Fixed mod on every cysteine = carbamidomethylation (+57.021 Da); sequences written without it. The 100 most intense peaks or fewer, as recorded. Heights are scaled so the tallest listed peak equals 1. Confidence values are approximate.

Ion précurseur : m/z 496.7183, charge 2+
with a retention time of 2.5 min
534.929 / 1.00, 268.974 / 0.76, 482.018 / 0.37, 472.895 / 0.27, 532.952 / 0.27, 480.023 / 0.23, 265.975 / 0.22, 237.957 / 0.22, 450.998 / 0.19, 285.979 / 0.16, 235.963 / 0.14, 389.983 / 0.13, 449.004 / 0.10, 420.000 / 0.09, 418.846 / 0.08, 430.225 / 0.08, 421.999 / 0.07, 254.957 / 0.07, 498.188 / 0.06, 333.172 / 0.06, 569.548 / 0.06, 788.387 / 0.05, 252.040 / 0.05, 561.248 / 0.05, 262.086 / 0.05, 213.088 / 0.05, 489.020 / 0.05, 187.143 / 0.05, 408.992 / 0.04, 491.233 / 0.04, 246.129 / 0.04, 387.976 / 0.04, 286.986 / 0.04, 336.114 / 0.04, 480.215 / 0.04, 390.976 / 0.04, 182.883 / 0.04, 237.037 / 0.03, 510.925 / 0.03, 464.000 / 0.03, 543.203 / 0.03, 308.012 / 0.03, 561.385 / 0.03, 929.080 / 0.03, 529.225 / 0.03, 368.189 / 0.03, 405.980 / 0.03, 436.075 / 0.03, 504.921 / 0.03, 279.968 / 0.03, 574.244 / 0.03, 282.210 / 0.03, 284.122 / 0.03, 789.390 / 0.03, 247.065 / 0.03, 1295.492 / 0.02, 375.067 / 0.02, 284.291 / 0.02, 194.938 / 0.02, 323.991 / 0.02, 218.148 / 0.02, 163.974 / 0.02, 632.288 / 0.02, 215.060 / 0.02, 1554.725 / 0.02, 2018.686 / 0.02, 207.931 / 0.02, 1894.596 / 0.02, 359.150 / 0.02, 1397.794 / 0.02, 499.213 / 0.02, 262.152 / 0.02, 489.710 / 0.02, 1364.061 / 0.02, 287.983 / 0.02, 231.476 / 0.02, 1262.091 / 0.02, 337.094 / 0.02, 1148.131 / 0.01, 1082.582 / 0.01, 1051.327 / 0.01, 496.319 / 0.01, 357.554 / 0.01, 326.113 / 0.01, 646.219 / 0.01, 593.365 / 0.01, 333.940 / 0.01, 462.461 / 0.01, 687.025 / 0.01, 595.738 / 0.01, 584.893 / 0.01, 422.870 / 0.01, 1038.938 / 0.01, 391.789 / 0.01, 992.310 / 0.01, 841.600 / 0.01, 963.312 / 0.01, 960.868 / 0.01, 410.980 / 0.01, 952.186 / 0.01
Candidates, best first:
* GM(ox)GVSDPDAK (highly likely, 90%)
Chemical formula: C39H65N11O17S
Precursor error: -6.1 ppm
Intensity explained: 5%
Bonds covered: 6 of 9
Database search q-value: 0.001
Taxon: Halobacterium salinarum
Order not fixed by the main ion series: G1-M2, S5-D6, A9-K10
What each peak is: 218.148: y2, 262.086: b3, 333.172: y3, 430.225: y4, 499.213: b6-CH4SO, 632.288: y6, 788.387: y8, 789.390: y8 iso1

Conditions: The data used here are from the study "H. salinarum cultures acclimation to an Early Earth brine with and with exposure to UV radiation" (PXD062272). The sample was obtained from Halobacterium salinarum NRC-1. The study tests whether acclimation of Halobacterium salinarum to Early Earth and Mars analogue brines changes cell envelope composition and affects how well envelope proteins survive UV irradiation in brine. Cell envelope extracts from control and brine-acclimated cultures were incubated in a chaotropic brine (E2), with or without UV exposure, and their proteins were profiled by LC-MS/MS. The digesting enzyme was trypsin. Acquisition was done on maXis.